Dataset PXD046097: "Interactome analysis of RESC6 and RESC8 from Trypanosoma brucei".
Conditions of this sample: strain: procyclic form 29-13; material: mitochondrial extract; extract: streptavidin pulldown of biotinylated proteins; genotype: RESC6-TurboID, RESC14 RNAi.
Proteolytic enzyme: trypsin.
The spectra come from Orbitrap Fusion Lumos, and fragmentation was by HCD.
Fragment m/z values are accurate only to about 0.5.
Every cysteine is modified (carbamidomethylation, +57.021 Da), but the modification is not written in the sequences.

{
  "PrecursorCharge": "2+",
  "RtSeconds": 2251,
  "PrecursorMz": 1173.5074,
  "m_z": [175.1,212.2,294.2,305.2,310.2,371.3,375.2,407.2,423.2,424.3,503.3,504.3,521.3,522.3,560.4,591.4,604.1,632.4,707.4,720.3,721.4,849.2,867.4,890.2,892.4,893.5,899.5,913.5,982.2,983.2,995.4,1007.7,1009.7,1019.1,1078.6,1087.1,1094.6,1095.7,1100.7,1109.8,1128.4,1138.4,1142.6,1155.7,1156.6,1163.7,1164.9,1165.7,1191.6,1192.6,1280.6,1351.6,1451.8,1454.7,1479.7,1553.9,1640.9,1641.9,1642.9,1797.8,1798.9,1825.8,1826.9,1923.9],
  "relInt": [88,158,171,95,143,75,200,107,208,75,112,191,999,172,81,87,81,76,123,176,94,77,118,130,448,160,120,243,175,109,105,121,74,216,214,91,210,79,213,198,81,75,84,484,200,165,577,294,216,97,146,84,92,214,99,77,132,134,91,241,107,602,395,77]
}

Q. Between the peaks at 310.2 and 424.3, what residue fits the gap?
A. Gap 114.1: asparagine (N), residue mass 114.0.

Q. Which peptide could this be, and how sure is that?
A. HREPAEGDWLCQCGEPNYK
Estimated probability: 0.99

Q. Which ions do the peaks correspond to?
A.
* 294.2 = b2
* 310.2 = y2
* 407.2 = y3-NH3
* 423.2 = b3
* 424.3 = y3
* 503.3 = b4-NH3 or y4-H2O
* 504.3 = y4-NH3
* 521.3 = y4
* 522.3 = y4 iso1
* 591.4 = b5
* 632.4 = y5-H2O
* 707.4 = y6
* 720.3 = b6
* 721.4 = b6 iso1
* 867.4 = y7
* 892.4 = b8
* 893.5 = b8 iso1
* 913.5 = b15++
* 995.4 = y8
* 1019.1 = b17++
* 1078.6 = b9
* 1100.7 = b18++
* 1138.4 = y9-NH3
* 1155.7 = y9
* 1156.6 = y9 iso1
* 1164.9 = precursor-H2O++
* 1191.6 = b10
* 1192.6 = b10 iso1
* 1351.6 = b11
* 1454.7 = y11
* 1479.7 = b12
* 1797.8 = a15
* 1825.8 = b15
* 1923.9 = y16

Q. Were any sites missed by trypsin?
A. 1 found, after R2.

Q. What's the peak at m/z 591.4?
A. The peak at m/z 591.4 is b5: the first 5 residues (HREPA), charge 1+.